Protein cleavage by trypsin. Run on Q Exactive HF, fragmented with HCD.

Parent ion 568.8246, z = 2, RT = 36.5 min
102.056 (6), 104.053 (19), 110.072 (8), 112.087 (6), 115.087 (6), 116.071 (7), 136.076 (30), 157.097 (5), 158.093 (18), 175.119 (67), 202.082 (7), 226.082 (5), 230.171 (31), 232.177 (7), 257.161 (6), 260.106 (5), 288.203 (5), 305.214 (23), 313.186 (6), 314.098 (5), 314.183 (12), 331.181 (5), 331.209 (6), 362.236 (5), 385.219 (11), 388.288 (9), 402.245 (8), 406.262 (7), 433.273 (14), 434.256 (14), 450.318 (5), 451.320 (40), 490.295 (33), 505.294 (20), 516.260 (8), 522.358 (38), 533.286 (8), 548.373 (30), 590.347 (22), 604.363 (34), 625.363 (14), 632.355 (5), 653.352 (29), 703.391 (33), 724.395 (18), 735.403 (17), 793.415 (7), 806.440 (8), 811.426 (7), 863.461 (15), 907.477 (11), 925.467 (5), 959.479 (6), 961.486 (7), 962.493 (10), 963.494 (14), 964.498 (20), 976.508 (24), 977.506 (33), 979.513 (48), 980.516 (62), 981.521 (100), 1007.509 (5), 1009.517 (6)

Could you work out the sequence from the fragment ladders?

The uncharged mass of the precursor at m/z 568.8246 (2+) is 1135.635 Da.

The y ions, taken from the C-terminus, build up from water plus a proton (19.018):
y1 175.119: +156.101 = R
y? 331.209: +156.090 = perhaps R, or G + V (order unknown)
y? 402.245: +71.036 = A
y? 533.286: +131.041 = M
y? 632.355: +99.069 = V
y? 703.391: +71.036 = A
End of the y ladder to MH+: 433.25 = E with the terminal +304.21

b-ion series, N-terminus onward, starting at 1.007 (a proton):
b1 434.256: +433.249 = E with the terminal +304.21
b2 505.294: +71.038 = A
b3 604.363: +99.069 = V
b4 735.403: +131.040 = M
b5 806.440: +71.037 = A
b6 863.461: +57.021 = G
Going from the last b ion to the whole peptide (MH+ minus water): 255.17 = perhaps R + V (order unknown)

Given the precursor mass, the b ion at 863.461 and the y ion at 175.119 break bonds that are 99.07 apart: V

The peptide assignment is [+304.2071]-EAVMAGVR, for which the calculated mass is 1135.634 Da.

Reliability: firm
Fragment matches: 102.056 = E immonium; 104.053 = M immonium; 112.087 = R-17 immonium; 158.093 = y1-17; 175.119 = y1; 257.161 = y2-17; 260.106 = internal MAG; 305.214 = cleaved tag; 314.183 = y3-17; 331.209 = y3; 385.219 = y4-17; 402.245 = y4; 406.262 = a1; 434.256 = b1; 505.294 = b2; 516.260 = y5-17; 533.286 = y5; 604.363 = b3; 632.355 = y6; 703.391 = y7; 735.403 = b4; 806.440 = b5; 863.461 = b6